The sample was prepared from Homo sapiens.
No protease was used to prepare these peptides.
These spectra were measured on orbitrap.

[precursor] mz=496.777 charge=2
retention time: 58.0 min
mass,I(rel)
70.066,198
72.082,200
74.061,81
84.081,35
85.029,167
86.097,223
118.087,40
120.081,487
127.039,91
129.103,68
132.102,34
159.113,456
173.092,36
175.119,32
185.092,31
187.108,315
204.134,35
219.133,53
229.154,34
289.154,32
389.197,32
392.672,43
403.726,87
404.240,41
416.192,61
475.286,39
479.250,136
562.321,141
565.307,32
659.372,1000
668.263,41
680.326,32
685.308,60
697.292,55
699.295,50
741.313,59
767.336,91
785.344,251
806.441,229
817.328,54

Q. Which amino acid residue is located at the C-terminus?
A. K, lysine.

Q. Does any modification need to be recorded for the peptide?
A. Nope.

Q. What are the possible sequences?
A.
#1 SVFPSASLGK, 0.95

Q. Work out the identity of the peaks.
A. 70.066 imm. P, 72.082 imm. V, 84.081 imm. K-NH3, 86.097 imm. L/I, 120.081 imm. F, 129.103 y1-H2O, 159.113 a2, 185.092 PS internal, 187.108 b2, 204.134 y2, 403.726 y8^2, 475.286 y5, 562.321 y6, 659.372 y7, 806.441 y8